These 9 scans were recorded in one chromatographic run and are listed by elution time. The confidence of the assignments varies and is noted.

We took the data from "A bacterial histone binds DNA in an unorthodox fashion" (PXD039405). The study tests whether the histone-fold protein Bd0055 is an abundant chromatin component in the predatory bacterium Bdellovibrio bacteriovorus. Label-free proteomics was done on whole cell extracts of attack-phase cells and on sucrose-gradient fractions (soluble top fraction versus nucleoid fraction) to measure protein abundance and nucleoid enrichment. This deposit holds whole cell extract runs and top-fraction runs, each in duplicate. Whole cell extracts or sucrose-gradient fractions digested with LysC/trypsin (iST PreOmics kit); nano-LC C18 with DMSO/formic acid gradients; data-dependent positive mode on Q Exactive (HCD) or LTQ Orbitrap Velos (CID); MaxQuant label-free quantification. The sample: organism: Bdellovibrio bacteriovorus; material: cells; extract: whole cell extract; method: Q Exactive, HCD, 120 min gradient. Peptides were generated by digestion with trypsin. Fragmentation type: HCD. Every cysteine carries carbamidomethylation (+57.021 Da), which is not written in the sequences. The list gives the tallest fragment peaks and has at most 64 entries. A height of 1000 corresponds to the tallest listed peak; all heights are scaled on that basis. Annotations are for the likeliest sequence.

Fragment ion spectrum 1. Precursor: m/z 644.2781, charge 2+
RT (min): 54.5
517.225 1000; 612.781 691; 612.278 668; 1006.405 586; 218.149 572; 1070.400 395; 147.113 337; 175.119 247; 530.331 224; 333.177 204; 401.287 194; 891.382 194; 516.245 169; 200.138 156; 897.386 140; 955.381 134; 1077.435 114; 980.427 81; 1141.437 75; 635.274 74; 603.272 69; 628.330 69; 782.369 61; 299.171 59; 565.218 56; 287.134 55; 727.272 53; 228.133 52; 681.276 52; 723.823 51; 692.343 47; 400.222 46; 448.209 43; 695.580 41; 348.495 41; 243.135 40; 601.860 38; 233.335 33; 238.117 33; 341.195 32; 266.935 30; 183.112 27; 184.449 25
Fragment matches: 147.113 = y1 +K | 218.149 = y2 +A | 333.177 = y3 +D | 448.209 = y4 +D | 897.386 = y9 | 727.272 = b8 | 955.381 = b10 +LD | 1070.400 = b11 +D | 1141.437 = b12 +A | 200.138 = y2-H2O | 980.427 = y10-CH4SO | 891.382 = b10-CH4SO | 1006.405 = b11-CH4SO | 612.278 = parent-CH4SO^2 | 635.274 = parent-H2O^2 | 612.781 = parent-CH4SO^2 iso1
Peptide: SGVM(ox)DGAALDDAK with a sodium ion in place of a proton (+21.982 Da) (unlocalised), 90%

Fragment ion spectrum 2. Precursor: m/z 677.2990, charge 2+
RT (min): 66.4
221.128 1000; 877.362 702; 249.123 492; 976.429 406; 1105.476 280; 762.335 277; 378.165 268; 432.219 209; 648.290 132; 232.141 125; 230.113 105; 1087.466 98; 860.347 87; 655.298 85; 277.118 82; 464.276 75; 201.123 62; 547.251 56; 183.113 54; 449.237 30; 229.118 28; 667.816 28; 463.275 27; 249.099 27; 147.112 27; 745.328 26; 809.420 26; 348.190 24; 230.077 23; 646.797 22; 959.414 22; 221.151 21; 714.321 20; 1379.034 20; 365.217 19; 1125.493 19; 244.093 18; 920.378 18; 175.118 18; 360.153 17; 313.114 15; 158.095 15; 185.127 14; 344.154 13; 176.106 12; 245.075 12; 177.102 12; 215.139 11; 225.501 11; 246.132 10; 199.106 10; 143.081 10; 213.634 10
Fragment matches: 175.118 = y1 +R | 232.141 = y2 +G | 432.219 = y4 +AE | 547.251 = y5 +D | 648.290 = y6 +T | 762.335 = y7 +N | 877.362 = y8 +N(deam) | 976.429 = y9 +V | 1105.476 = y10 +E | 249.123 = b2 +TF | 378.165 = b3 +E | 344.154 = y3-NH3 | 959.414 = y9-NH3 | 1087.466 = y10-H2O | 360.153 = b3-H2O | 221.128 = a2 | 201.123 = int. EV-CO | 229.118 = int. EV | 230.077 = int. N(deam)N | 277.118 = int. FE
Peptide: TFEVN(deam)NTDAEGR, 98%
Calculated mass: 1352.5844 Da | Precursor mass error: -0.7 ppm | Cleavages seen: 9 of 11

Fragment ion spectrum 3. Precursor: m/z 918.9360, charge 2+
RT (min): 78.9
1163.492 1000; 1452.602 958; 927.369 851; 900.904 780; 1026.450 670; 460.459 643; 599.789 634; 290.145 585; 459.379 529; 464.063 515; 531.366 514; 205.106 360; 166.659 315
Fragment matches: 290.145 = y2 +N(deam)R | 927.369 = y7 | 1026.450 = y8 +V | 1163.492 = y9 +H | 1452.602 = y12 +STT
Peptide: GITISTTHVEYETDN(deam)R, 90%
Calculated mass: 1835.8537 Da | Precursor mass error: +2.0 ppm | Cleavages seen: 5 of 15

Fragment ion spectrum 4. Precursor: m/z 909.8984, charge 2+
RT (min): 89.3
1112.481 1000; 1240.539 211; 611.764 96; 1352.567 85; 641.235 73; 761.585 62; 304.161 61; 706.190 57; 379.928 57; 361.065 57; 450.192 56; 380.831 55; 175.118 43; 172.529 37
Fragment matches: 175.118 = y1 +R | 304.161 = y2 +E | 1112.481 = y8 | 1240.539 = y9 +Q | 611.764 = y9-H2O^2
Peptide: FTNSQQPQFFCEER picked at isotope +1, 90%
Calculated mass: 1816.7839 Da | Cleavages seen: 4 of 13

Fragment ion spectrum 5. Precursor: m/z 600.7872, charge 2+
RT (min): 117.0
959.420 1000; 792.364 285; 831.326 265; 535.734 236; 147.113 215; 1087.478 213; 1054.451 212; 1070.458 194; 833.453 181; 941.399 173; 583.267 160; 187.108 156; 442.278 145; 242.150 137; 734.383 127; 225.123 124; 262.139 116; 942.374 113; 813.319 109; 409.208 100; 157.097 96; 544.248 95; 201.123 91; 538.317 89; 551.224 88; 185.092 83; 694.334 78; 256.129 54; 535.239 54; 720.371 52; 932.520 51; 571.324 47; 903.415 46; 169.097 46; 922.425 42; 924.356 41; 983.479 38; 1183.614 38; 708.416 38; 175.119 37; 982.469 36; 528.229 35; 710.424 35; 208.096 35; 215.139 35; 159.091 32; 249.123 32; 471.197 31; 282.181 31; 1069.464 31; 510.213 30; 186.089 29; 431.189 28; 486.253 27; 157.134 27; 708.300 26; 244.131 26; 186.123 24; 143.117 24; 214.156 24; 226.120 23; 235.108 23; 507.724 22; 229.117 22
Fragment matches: 147.113 = y1 +K | 262.139 = y2 +D | 409.208 = y3 +F | 959.420 = y8 | 1087.478 = y9 +Q | 544.248 = y9^2 | 242.150 = b2 +IQ | 792.364 = b7 | 1054.451 = b9 +FD | 244.131 = y2-H2O | 1069.464 = y9-H2O | 1070.458 = y9-NH3 | 535.239 = y9-H2O^2 | 535.734 = y9-NH3^2 | 225.123 = b2-NH3 | 214.156 = a2 | 186.089 = int. QG | 159.091 = imm(W)
Peptide: IQGGWLDFDK with a sodium ion in place of a proton (+21.982 Da) (unlocalised), 90%

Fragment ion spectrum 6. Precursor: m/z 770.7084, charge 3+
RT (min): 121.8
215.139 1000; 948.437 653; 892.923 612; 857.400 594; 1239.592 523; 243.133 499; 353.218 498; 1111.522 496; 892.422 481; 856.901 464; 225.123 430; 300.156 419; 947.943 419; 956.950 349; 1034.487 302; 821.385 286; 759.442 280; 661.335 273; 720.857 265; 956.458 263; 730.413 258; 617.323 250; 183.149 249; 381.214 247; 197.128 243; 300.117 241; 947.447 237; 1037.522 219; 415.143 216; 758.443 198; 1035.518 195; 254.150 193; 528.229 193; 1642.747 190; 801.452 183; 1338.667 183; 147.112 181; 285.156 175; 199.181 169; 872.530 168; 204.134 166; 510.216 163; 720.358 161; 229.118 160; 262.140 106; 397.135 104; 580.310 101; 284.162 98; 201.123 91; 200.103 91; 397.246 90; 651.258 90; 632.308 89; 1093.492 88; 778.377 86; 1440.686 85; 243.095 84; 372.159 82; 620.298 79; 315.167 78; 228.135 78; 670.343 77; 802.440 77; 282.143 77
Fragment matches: 147.112 = y1 +K | 262.140 = y2 +N(deam) | 1037.522 = y8 | 1239.592 = y10 +SD | 620.298 = y10^2 | 1338.667 = y11 +V | 720.358 = y12^2 +T | 821.385 = y14^2 +SD | 856.901 = y15^2 +A | 892.422 = y16^2 +A | 956.458 = y17^2 +Q | 1034.487 = y19^2 +GV | 243.133 = b2 +EL | 300.156 = b3 +G | 947.447 = y17-H2O^2 | 947.943 = y17-NH3^2 | 225.123 = b2-H2O | 282.143 = b3-H2O | 381.214 = b4-H2O | 580.310 = b6-H2O | 1642.747 = b16-NH3 | 215.139 = a2 | 200.103 = int. QA | 201.123 = int. TV | 228.135 = int. VQ | 229.118 = int. LN(deam) | 285.156 = int. GVQ | 720.857 = y12^2 iso1 | 857.400 = y15^2 iso1 | 892.923 = y16^2 iso1 | 948.437 = y17-NH3^2 iso1
Peptide: ELGVQAASDTVSDTEREFLN(deam)K, 99%
Calculated mass: 2309.1023 Da | Precursor mass error: +0.5 ppm | Cleavages seen: 12 of 20

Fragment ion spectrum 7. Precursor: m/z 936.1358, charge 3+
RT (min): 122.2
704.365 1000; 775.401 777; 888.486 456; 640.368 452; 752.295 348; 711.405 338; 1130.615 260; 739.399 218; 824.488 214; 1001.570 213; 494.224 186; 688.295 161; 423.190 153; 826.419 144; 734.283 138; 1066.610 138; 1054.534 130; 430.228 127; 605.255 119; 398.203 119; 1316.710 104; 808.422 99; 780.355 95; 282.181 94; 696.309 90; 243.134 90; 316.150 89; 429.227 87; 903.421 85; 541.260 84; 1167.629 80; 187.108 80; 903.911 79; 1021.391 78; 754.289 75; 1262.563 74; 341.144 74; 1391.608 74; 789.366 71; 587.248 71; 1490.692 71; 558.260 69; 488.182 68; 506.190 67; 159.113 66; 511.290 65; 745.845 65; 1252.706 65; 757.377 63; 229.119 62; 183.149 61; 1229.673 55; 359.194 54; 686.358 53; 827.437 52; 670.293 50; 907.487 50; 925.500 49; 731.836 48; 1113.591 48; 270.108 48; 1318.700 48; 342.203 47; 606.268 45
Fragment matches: 423.190 = y3 +M(ox)EK | 494.224 = y4 +A | 704.365 = y6 +PI | 775.401 = y7 +A | 888.486 = y8 +I | 1001.570 = y9 +L | 1130.615 = y10 +E | 1229.673 = y11 +V | 1316.710 = y12 +S | 752.295 = b7 | 1021.391 = b10 +PGD | 1262.563 = b12 +KI | 1391.608 = b13 +E | 696.309 = b13^2 | 1490.692 = b14 +V | 745.845 = b14^2 | 789.366 = b15^2 +S | 903.421 = b17^2 +VE | 359.194 = y3-CH4SO | 430.228 = y4-CH4SO | 640.368 = y6-CH4SO | 686.358 = y6-H2O | 711.405 = y7-CH4SO | 757.377 = y7-H2O | 824.488 = y8-CH4SO | 1066.610 = y10-CH4SO | 1113.591 = y10-NH3 | 1252.706 = y12-CH4SO | 341.144 = b4-H2O | 734.283 = b7-H2O | 780.355 = b15-H2O^2 | 159.113 = int. VS-CO | 187.108 = int. VS | 229.119 = int. EV | 243.134 = int. IE | 270.108 = int. PGD | 282.181 = int. IAP | 316.150 = int. EVS | 342.203 = int. IEV | 398.203 = int. PGDK | 511.290 = int. PGDKI | 558.260 = int. PIAM(ox)E
Peptide: AGTEMVM(diox)PGDKIEVSVELIAPIAM(ox)EK, 50%; or AGTEM(diox)VMPGDKIEVSVELIAPIAM(ox)EK, 40%

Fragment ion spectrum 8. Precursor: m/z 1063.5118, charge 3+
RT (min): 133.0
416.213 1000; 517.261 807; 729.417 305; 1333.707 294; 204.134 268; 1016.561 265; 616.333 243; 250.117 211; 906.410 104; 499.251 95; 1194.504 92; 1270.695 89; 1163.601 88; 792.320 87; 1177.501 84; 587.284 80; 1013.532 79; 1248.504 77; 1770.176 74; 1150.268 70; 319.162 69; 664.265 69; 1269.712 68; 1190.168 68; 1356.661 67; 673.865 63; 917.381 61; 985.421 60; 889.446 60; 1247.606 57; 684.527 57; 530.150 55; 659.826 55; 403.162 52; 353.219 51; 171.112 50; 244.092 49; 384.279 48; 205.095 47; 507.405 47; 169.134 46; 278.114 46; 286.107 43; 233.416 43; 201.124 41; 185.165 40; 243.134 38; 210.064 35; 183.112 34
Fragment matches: 204.134 = y2 +GK | 319.162 = y3 +D | 416.213 = y4 +P | 517.261 = y5 +T | 616.333 = y6 +V | 729.417 = y7 +L | 1016.561 = y10 +TSV | 1163.601 = y11 +M(ox) | 1333.707 = y13 +GL | 278.114 = b2 +NY | 664.265 = b6 | 792.320 = b7 +Q | 1194.504 = b11 | 499.251 = y5-H2O | 1269.712 = y13-CH4SO | 889.446 = y18-NH3^2 | 1248.504 = b12-NH3 | 250.117 = a2 | 171.112 = int. VA | 183.112 = int. TV-H2O | 201.124 = int. TV
Peptide: NYDGDVQSDTVAQGFGSLGLM(ox)TSVLVTPDGK picked at isotope +1, 90%
Calculated mass: 3186.5027 Da | Cleavages seen: 13 of 30

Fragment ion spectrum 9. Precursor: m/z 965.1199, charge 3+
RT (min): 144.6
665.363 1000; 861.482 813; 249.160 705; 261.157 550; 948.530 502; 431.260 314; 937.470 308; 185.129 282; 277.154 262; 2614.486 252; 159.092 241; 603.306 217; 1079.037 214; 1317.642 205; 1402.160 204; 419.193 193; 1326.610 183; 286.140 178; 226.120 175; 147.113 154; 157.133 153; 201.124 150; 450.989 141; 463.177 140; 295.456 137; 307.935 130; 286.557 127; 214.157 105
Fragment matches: 147.113 = y1 +K | 261.157 = y2 +N | 431.260 = y4 +GI | 665.363 = y6 +SF | 861.482 = y8 +PV | 277.154 = b2 +YI | 249.160 = a2 | 286.140 = int. DIG | 419.193 = int. DFGV
Peptide: YIMDFGVDIGDLINDM(ox)DSPVSFGINK picked at isotope +2, 45%; or YIM(ox)DFGVDIGDLINDMDSPVSFGINK picked at isotope +2, 30%; or YIM(ox)DFGVDIGDLIN(deam)DMDSPVSFGINK picked at isotope +1, 15%